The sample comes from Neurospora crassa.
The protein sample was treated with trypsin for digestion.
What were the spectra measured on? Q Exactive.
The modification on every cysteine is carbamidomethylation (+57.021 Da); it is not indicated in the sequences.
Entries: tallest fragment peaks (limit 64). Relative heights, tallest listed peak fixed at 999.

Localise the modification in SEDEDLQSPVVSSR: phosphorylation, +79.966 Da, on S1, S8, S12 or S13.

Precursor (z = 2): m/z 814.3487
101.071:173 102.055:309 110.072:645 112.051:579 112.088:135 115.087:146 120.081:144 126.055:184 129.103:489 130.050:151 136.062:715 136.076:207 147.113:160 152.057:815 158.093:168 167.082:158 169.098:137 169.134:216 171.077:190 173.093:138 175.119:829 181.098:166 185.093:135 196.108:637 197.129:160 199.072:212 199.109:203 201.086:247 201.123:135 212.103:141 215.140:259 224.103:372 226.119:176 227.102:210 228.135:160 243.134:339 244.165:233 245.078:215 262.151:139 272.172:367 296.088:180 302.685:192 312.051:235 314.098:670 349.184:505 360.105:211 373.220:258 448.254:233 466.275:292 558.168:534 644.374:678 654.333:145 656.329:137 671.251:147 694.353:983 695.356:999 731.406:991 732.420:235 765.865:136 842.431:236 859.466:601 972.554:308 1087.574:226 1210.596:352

Result: site S1, S[Phospho]EDEDLQSPVVSSR. y7 at 731.406, y8 at 859.466 and y9 at 972.554 will fit S1 but will not fit S8. Compatible with y6 at 644.374, y7 at 731.406 and y8 at 859.466: S1. Not compatible: S12. For y6 at 644.374, y7 at 731.406 and y8 at 859.466, S1 gives a match and placement on S13 gives none.

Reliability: very strong
Ion assignments: 731.406 y7, 175.119 y1, 644.374 y6, 314.098 b3-H3PO4, 859.466 y8, 558.168 b5-H3PO4, 349.184 y3, 102.055 E immonium, 972.554 y9, 842.431 y8-NH3, 448.254 y4, 1087.574 y10, 199.072 b2-H3PO4, 360.105 internal DED, 101.071 Q immonium, 158.093 y1-NH3, 671.251 b6-H3PO4, 262.151 y2, 112.088 R-NH3 immonium